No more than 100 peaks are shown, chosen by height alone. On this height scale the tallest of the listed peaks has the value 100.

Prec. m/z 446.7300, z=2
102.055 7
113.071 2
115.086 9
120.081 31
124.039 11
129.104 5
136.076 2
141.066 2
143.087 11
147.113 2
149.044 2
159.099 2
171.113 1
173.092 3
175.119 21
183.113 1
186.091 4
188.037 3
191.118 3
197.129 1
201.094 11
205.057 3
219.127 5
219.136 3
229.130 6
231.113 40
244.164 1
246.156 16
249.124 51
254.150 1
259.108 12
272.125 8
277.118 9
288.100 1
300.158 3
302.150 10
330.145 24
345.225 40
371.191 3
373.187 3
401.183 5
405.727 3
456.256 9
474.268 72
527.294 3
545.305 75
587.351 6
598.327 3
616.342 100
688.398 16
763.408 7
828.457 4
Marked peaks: 102.055 a1, 120.081 imm. F, 171.113 internal-VA, 175.119 y1, 229.130 y2-NH3, 246.156 y2, 249.124 a2, 259.108 b2-H2O, 272.125 internal-AAE, 277.118 b2, 300.158 y6-NH3^2, 330.145 b3-H2O, 345.225 y3, 371.191 internal-AAEV, 401.183 b4-H2O, 456.256 y4-H2O, 474.268 y4, 527.294 y5-H2O, 545.305 y5, 598.327 y6-H2O, 616.342 y6, 763.408 y7
Peptide matches:
  EFAAEVAR | 0.99
Molecular formula: C39H61N11O13 | Calculated monoisotopic mass: 891.4450 Da | Error: +0.5 ppm | Share of listed intensity explained: 75% | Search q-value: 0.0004 | Order taken from the database: none

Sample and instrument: The proteins were cleaved with trypsin.